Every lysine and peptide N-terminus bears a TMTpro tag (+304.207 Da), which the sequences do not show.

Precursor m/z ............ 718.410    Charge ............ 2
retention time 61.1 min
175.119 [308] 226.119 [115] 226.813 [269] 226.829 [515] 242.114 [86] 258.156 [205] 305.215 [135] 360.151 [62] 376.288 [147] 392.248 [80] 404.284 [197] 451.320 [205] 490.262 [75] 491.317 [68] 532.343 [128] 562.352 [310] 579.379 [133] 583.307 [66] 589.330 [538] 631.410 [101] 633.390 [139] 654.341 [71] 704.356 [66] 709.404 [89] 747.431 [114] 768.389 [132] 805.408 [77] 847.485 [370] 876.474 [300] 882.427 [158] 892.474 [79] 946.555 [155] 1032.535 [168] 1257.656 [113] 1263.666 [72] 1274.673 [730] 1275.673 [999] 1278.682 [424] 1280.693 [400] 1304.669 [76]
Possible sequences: {"VQVTDVISDR": "confident"}
Modifications: only the fixed ones | Elemental formula: C55[13C]7H107N15[15N]2O21 | Calculated monoisotopic mass: 1434.8003 Da | Matched intensity: 31% | Taxon: Bdellovibrio bacteriovorus | Neutral mass: 1434.805 Da | Order not fixed by the main ion series: I7-D9
What each peak is:
y_1: 175.119
whole tag: 305.215
y_3-NH3: 360.151
a_1: 376.288
b_1: 404.284
y_4: 490.262
b_2: 532.343
y_5: 589.330
b_3: 631.410
y_6: 704.356
precursor-H2O 2+: 709.404
y_7: 805.408
b_5: 847.485
b_6: 946.555
y_9: 1032.535

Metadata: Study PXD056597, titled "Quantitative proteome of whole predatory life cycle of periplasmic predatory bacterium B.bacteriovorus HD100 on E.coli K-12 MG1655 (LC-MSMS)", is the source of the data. Sample species: Bdellovibrio bacteriovorus HD100. Sample conditions: strain: HD100 and K-12 MG1655; material: cell pellet; genotype: wild type; medium: Ca/HEPES buffer. Digestion of the proteins employed trypsin. Mass spectrometer used: Orbitrap Fusion Lumos.